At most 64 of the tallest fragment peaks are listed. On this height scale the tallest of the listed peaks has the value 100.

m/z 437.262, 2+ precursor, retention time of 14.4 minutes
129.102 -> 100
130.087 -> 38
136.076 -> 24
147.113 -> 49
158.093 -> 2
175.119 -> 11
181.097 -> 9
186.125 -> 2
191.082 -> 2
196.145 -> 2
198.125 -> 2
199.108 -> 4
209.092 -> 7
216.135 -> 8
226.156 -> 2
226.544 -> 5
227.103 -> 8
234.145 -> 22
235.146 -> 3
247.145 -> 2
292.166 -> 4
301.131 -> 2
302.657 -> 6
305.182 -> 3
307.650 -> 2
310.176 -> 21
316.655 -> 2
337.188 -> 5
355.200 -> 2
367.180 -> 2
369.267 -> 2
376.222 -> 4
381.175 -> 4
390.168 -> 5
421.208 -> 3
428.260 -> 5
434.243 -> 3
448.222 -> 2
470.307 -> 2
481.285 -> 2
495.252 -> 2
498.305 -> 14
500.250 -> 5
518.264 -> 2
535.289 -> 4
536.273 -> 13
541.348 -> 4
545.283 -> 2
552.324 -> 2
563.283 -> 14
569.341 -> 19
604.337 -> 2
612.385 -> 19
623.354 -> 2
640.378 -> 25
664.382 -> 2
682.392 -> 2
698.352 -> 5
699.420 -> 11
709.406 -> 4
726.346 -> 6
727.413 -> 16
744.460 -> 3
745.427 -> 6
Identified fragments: 147.11 is y1; 234.15 is y2; 305.18 is y3; 376.22 is y4; 604.34 is y6; 369.27 is b3; 498.31 is b4; 569.34 is b5; 640.38 is b6; 727.41 is b7; 129.10 is y1-H2O; 130.09 is y1-NH3; 216.14 is y2-H2O; 481.29 is b4-NH3; 623.35 is b6-NH3; 709.41 is b7-H2O; 355.20 is b7-H2O^2; 470.31 is a4; 541.35 is a5; 612.39 is a6; 699.42 is a7; 428.26 is precursor-H2O^2
Assignment: RLVEAASK
Assignment confidence: very high
Also possible: none in contention
Explained intensity: 62%
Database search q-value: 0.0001

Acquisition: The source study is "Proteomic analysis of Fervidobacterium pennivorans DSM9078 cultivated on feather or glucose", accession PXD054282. The sample was obtained from Fervidobacterium pennivorans DSM 9078. The sample: strain: DSM 9078; genome: CP003260. The proteins had been digested by trypsin. Tandem mass spectra were obtained on Orbitrap Exploris 480.